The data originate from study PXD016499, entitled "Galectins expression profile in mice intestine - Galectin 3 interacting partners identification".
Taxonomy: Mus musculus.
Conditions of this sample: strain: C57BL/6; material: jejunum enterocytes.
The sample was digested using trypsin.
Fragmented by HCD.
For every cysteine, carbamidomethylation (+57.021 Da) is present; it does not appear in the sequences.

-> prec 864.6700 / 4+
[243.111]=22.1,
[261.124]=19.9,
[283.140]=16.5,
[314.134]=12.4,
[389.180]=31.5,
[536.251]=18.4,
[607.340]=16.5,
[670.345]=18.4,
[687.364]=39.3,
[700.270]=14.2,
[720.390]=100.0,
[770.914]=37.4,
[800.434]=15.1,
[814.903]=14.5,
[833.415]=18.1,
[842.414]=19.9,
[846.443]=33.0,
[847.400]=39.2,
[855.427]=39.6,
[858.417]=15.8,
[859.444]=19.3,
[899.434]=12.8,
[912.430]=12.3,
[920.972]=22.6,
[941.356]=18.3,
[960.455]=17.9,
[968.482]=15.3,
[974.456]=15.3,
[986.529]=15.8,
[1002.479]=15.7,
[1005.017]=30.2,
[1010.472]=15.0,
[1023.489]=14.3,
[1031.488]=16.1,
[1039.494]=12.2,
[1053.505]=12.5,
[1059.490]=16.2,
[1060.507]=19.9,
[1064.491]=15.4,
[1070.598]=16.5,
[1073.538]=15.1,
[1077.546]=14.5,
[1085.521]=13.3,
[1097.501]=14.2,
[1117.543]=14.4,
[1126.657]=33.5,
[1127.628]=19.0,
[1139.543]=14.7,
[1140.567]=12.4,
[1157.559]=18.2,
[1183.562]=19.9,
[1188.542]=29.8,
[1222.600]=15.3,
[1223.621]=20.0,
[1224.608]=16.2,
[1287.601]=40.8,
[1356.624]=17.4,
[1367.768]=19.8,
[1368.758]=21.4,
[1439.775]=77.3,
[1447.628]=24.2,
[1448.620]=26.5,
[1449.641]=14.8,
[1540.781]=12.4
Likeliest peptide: (ac)-AFQFVETHGEVCPANWTPESPTIKPSPTASK (very low)
Measured neutral mass: 3454.651 Da
Annotated peaks:
720.390  y(14)²⁺
1439.775  y(14)
1287.601  b(11)
855.427  y(16)-NH3²⁺
687.364  y(7)
847.400  b(7)-H2O
770.914  y(15)²⁺
1126.657  y(11)
389.180  b(3)
1005.017  y(19)²⁺
1188.542  b(10)
1448.620  b(12) M+1
1447.628  b(12)
920.972  y(17)²⁺
243.111  b(2)-H2O
261.124  b(2)
536.251  b(4)
670.345  y(19)³⁺
607.340  y(12)²⁺
283.140  int PAN
1059.490  b(9)
1031.488  a(9)
1002.479  b(8)
314.134  int PES